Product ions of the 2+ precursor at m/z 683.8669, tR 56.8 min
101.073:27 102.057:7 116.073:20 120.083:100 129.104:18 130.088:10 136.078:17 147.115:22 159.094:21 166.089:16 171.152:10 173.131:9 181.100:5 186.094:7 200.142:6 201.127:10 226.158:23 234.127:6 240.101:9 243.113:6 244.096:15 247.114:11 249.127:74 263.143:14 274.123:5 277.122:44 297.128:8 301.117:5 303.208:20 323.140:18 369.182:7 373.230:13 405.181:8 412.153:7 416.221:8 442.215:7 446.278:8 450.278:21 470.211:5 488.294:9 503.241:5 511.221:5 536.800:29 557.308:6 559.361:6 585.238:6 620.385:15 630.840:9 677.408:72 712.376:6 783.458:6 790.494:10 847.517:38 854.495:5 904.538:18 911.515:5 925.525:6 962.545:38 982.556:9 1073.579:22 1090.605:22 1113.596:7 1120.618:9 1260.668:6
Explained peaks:
ion	m/z
y1 +K	147.115
y3 +GV	303.208
y4 +F	450.278
y6 +GL	620.385
y7 +G	677.408
y8 +L	790.494
y9 +G	847.517
y10 +D	962.545
y11 +Q	1090.605
b2 +FE	277.122
b3 +Q	405.181
y1-H2O	129.104
y1-NH3	130.088
y11-NH3	1073.579
y11-H2O++	536.800
a2	249.127
internal QD	244.096
internal QDG	301.117
imm(Q)	101.073
imm(E)	102.057
imm(F)	120.083
Peptide: FEQDGLGGLFGVK
Confidence: very strong
Chemical formula: C63H95N15O19; Monoisotopic mass: 1365.6929 Da; Error: +19.3 ppm; Matched intensity: 61%; Cleavages seen: 9 of 12; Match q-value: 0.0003; Measured neutral mass: 1365.719 Da; Residues the ladder does not order: F1-E2, G8-L9, G11-V12
Probable co-eluting peptide: ISWNQYFMAQSHLLASR/3 at m/z 684.68, with b2 201.127, y4 446.278, y5 559.361, y7 783.458, y8 911.515, y9 982.556, y10 1113.596, y11 1260.668

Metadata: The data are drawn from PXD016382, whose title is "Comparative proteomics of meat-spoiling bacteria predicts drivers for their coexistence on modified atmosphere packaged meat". Sample conditions: material: bacterial cells; medium: meat simulation medium; time: exponential growth phase. The protease here was trypsin. Instrument and fragmentation method: Q Exactive HF-X, HCD.